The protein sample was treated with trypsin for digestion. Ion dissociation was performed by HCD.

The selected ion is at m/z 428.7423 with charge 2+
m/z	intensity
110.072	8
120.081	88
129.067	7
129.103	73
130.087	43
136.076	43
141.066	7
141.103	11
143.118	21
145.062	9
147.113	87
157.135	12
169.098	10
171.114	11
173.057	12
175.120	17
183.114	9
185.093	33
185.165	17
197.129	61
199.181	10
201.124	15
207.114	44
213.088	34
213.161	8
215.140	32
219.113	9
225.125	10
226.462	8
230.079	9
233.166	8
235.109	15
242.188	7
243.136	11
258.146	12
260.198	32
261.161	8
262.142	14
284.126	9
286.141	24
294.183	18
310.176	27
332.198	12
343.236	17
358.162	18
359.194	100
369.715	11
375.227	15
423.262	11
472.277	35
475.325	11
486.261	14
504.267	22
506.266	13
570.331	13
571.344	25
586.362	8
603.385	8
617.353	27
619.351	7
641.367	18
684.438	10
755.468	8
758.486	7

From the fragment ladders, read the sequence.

The precursor, m/z 428.7423 with charge state 2+, has neutral mass 855.470 Da.

For the y series, read from the C-terminus and start from water plus a proton (19.018):
y1 147.113: +128.095 = K
y2 262.142: +115.029 = D
y3 359.194: +97.052 = P
y4 472.277: +113.083 = L/I
y5 571.344: +99.067 = V
y6 684.438: +113.094 = L/I
Whole peptide (MH+) minus the last y ion: 172.04 = a mass that would fit D + G

Stepping through the b ions from the N-terminus, beginning from a proton (1.007):
b2 173.057: +172.050 = a mass that would fit D + G
b3 286.141: +113.084 = L/I

From these steps alone: [gap 172.050]LVLPDK. Leu and Ile weigh the same, so both are written L.

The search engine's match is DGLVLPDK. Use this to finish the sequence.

- DG: calculated 172.048, observed 172.050
The whole peptide comes to 855.470 Da, against 855.470 measured.

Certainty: 99%
Assignments:
147.113,y_1 +K
262.142,y_2 +D
359.194,y_3 +P
472.277,y_4 +L
571.344,y_5 +V
684.438,y_6 +L
173.057,b_2 +DG
286.141,b_3 +L
129.103,y_1-H2O
130.087,y_1-NH3
145.062,a_2
258.146,a_3